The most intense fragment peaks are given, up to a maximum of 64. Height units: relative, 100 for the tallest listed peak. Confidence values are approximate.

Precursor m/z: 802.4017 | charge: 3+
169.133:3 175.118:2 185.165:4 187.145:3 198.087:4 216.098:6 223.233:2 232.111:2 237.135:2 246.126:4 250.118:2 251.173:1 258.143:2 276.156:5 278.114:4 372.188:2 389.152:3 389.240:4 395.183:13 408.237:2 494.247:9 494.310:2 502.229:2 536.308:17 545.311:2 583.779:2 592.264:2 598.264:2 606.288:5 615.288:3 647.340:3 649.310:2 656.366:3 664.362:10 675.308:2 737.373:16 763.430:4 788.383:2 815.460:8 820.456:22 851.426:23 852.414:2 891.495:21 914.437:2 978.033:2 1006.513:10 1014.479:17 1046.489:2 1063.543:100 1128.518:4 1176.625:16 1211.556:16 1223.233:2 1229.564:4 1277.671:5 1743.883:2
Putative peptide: WAHVSGVNYNTIGDAGVQFLEK, 98%
Modifications: none | Calculated monoisotopic mass: 2404.1812 Da | Explained intensity: 84% | Bonds covered: 16 of 21 | Protein match: Phosphomevalonate dehydratase large subunit (NVIE_012770, A0A060HQS0) | Location: 43-64 | Order not shown by the fragments: W1-H3, S5-V7, E21-K22
Fragment annotation: 198.087 -> int NT-18 | 216.098 -> int NT | 237.135 -> int HV | 250.118 -> int NY-28 | 258.143 -> y2-18 | 276.156 -> y2 | 278.114 -> int NY | 389.240 -> y3 | 395.183 -> b3 | 494.247 -> b4 | 536.308 -> y4 | 606.288 -> b11-18^2 | 615.288 -> b11^2 | 647.340 -> y5-17 | 664.362 -> y5 | 737.373 -> b7 | 763.430 -> y6 | 820.456 -> y7 | 851.426 -> b8 | 891.495 -> y8 | 1006.513 -> y9 | 1014.479 -> b9 | 1063.543 -> y10 | 1128.518 -> b10 | 1176.625 -> y11 | 1211.556 -> b11-18 | 1229.564 -> b11 | 1277.671 -> y12

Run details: Species sampled: Nitrososphaera viennensis EN76. Sample conditions: strain: EN76; material: cells; treatment: copper limitation (TETA chelator); time: 13 days; extract: TRIzol protein extract. Protease: trypsin. Instrument | Q Exactive Plus. Where isotope peaks gave a fragment's charge, it was converted to its singly charged m/z.